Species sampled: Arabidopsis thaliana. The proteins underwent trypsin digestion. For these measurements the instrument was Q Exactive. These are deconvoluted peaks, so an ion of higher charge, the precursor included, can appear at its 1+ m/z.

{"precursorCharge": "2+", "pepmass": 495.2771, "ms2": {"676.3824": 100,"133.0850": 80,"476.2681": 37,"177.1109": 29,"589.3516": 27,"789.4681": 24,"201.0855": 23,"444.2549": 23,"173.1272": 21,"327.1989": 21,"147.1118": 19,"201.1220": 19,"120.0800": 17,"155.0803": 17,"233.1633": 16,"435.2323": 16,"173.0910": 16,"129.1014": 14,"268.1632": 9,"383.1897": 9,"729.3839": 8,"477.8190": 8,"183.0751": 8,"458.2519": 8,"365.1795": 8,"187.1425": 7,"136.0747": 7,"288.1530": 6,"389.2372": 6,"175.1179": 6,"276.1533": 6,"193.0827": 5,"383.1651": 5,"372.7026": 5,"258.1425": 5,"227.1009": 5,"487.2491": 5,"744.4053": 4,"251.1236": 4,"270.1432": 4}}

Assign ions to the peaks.
147.11  y_1 +K
276.15  y_2 +E
389.24  y_3 +L
476.27  y_4 +S
589.35  y_5 +L
676.38  y_6 +S
789.47  y_7 +I
201.09  b_2 +EA
129.10  y_1-H2O
258.14  y_2-H2O
183.08  b_2-H2O
383.19  b_4-H2O
173.09  a_2
173.13  IS-CO internal
201.12  IS internal
270.14  SLS-H2O internal
288.15  SLS internal

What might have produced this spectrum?
EAISLSLEK (prob. 99%)

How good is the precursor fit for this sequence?
The mass error is -4.5 ppm, as the calculated m/z is 495.2793.

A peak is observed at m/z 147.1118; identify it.
The annotation at m/z 147.1118 is y_1, which stands for the last residue (K), charge 1+.